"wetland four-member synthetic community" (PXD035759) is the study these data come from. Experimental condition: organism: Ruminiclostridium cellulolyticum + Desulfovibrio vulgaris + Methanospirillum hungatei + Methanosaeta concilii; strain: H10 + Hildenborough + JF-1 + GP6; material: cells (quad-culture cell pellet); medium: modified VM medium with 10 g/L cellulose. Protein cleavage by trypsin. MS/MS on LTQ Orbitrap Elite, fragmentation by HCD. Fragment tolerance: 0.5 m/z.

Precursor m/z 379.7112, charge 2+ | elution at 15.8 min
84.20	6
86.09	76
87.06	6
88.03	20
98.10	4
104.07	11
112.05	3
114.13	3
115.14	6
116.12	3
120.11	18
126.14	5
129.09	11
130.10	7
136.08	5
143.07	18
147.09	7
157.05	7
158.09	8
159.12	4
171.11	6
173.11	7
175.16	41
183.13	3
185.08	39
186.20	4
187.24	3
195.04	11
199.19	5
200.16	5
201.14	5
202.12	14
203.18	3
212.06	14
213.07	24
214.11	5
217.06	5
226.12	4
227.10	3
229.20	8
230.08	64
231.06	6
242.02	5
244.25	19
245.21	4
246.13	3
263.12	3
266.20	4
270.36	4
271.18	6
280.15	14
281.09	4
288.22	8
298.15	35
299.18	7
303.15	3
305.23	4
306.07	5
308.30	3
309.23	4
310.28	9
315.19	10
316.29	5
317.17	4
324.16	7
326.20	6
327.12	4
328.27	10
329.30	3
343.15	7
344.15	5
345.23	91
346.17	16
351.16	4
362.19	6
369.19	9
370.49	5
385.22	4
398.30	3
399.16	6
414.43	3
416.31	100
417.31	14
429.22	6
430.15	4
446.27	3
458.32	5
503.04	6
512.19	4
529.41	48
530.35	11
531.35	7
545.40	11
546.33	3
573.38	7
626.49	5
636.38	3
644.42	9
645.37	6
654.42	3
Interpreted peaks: 86.09 is imm. L/I, 88.03 is a(1)+, 158.09 is y(1)-NH3+, 175.16 is y(1)+, 202.12 is a(2)+, 212.06 is b(2)-H2O+, 213.07 is b(2)-NH3+, 230.08 is b(2)+, 271.18 is y(2)-NH3+, 288.22 is y(2)+, 315.19 is a(3)+, 326.20 is b(3)-NH3+, 328.27 is y(3)-NH3+, 343.15 is b(3)+, 345.23 is y(3)+, 416.31 is y(4)+, 417.31 is y(4)+ iso1, 529.41 is y(5)+, 530.35 is y(5)+ iso1
Best candidate: DNLAGIR (prob. 99%)
Theoretical neutral mass: 757.4083 Da | Error: -0.5 ppm | Bond coverage: 5 of 6 | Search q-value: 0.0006 | Source protein: Ribosome-recycling factor (frr, B8I6D5) | Location: 22-28 | Organism: Ruminiclostridium cellulolyticum | Measured neutral mass: 757.408 Da